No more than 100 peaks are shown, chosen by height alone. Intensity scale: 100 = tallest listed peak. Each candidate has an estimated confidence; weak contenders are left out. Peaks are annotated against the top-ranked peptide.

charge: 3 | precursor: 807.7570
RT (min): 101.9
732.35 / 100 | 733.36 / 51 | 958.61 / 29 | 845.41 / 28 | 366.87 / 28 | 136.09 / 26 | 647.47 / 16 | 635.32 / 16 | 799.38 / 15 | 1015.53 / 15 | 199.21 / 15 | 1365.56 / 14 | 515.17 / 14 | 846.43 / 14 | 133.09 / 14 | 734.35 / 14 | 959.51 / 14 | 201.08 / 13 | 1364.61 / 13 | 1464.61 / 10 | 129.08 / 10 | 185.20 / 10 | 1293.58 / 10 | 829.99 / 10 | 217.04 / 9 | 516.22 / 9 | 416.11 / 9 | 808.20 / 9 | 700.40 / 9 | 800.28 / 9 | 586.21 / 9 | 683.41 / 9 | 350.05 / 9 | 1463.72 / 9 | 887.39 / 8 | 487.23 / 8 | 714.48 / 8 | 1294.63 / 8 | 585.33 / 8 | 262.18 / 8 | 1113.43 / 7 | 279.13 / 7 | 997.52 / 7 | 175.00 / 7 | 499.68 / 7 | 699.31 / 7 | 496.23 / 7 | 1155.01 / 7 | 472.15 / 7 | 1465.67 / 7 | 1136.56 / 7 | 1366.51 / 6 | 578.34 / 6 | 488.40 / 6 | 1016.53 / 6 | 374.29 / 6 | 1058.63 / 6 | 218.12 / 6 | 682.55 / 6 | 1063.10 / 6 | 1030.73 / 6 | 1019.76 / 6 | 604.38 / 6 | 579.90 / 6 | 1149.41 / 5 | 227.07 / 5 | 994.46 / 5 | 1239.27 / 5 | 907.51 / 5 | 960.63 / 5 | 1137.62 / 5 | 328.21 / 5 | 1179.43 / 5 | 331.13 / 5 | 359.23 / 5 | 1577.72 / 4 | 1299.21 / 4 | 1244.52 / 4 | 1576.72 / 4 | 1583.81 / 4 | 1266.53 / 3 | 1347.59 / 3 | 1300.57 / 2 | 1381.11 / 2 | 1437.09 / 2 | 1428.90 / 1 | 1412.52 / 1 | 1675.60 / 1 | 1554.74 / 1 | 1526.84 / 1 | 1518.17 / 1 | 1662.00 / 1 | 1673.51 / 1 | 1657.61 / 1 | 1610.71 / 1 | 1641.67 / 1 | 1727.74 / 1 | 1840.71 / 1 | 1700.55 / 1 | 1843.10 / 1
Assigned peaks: 129.08 y1-H2O | 136.09 Y immonium | 201.08 a2 or y2-NH3 | 366.87 y8++ | 374.29 y4 | 472.15 b4 | 578.34 y6 | 585.33 b5 | 635.32 y7 | 647.47 b11++ | 700.40 b6 | 732.35 y8 | 733.36 y8 isotope | 799.38 b7 | 800.28 b7 isotope | 845.41 y9 or b15++ | 958.61 y10 | 959.51 y10 isotope | 997.52 b9-H2O | 1015.53 b9 or b19-H2O++ | 1293.58 b11 | 1294.63 b11 isotope | 1347.59 b12-NH3 | 1364.61 b12 | 1463.72 b13 | 1576.72 b14 | 1577.72 b14 isotope
Rank 1: DLKDLDVSEYDAVIIPGGFGVAK (confidence 99%)
Modifications: none; Formula: C110H173N25O36; Theoretical neutral mass: 2420.2475 Da; Error: +0.7 ppm; Matched intensity: 52%; Precursor neutral mass: 2420.249 Da; Order not fixed by the main ion series: D1-D4, S8-D11, G18-F19, G20-K23

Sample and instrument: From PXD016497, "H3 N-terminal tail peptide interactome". Organism: Xenopus laevis. Experimental condition: material: egg extract; extract: biotinylated H3.3 N-terminal tail peptide pull-down, streptavidin beads. The proteins underwent trypsin digestion. Fragmentation was carried out by HCD, with Orbitrap Fusion as the instrument. MS2 resolution: low (0.5 m/z tolerance).